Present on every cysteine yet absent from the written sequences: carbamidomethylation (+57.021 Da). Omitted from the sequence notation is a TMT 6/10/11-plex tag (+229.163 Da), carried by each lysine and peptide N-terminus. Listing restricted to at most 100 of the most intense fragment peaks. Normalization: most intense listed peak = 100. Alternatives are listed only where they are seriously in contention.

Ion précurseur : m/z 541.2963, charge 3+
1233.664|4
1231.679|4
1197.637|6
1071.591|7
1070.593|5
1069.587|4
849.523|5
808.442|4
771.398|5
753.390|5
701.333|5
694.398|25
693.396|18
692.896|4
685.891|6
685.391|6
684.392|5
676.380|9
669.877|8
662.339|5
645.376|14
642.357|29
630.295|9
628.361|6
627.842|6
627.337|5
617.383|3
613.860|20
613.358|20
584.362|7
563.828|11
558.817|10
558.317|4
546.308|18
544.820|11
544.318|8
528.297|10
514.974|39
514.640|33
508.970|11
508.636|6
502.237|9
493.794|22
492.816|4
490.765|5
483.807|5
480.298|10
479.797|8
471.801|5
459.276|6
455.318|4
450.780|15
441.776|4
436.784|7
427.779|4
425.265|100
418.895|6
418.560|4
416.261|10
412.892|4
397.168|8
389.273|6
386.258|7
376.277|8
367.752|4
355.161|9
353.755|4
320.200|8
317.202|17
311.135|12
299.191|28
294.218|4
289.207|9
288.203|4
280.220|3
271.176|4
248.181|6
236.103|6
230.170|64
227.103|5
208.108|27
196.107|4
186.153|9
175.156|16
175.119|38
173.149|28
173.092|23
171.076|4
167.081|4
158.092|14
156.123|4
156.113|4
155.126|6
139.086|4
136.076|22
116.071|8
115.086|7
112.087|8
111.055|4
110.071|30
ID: S[Phospho]PKEPEQLR (0.85)
Monoisotopic mass: 1620.8642 Da; Error: +1.8 ppm; Bonds covered: 6 of 8; Measured neutral mass: 1620.867 Da; Peptide ends: one end was not made by the enzyme; Order taken from the database: P2-K3, P5-E6
Ion assignments:
175.119 y1
288.203 y2
416.261 y3
642.357 y5
771.398 y6
613.358 y8++
397.168 b1
490.765 b4++
158.092 y1-NH3
271.176 y2-NH3
753.390 y6-H2O
441.776 b4-H3PO4++
508.636 parent-H3PO4+++
112.087 immonium R-NH3
230.170 cleaved tag
613.860 y8++ M+1

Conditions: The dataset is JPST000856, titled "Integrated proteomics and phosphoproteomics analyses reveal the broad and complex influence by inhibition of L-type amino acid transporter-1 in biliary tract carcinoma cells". The biological source of the sample is Homo sapiens. The proteins were cleaved with trypsin. MS used: Q Exactive.